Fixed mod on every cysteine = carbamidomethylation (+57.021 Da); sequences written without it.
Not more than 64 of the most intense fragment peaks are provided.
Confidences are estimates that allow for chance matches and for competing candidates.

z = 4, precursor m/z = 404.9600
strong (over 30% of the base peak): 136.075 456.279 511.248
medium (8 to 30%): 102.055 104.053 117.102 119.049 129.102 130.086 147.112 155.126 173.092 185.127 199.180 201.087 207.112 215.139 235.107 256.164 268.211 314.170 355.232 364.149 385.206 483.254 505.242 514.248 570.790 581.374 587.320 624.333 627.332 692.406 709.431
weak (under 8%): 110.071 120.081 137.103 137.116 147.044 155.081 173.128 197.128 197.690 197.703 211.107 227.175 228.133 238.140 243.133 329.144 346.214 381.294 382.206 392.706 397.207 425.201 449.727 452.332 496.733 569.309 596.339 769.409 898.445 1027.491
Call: YAELLEEHRNSQK, probability 90%
PTMs: none; Chemical formula: C69H109N21O24; Mass error: +9.5 ppm; Share of listed intensity explained: 43%; Source protein: Alpha-taxilin (TXLNA, P40222); Position in protein: 196-208; Neutral mass: 1615.811 Da; Order not fixed by the main ion series: Y1-A2, H8-Q12
Explained peaks: {"136.075": "imm. Y", "570.790": "y9(2+)", "207.112": "a2", "514.248": "y8(2+)", "173.092": "y3-NH3(2+)", "129.102": "y1-H2O", "385.206": "y6(2+)", "627.332": "y10(2+)", "102.055": "imm. E", "235.107": "b2", "314.170": "y10(4+)", "147.112": "y1", "130.086": "y1-NH3", "364.149": "b3", "505.242": "y8-H2O(2+)", "449.727": "y7(2+)", "769.409": "y6", "898.445": "y7", "110.071": "imm. H", "1027.491": "y8"}

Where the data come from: Taxonomy: Homo sapiens. Recorded for this sample: strain: HEK293; material: cells; extract: total proteome; method: SILAC labelling; fraction: 04. Proteolysis: trypsin. Ion dissociation was performed by HCD.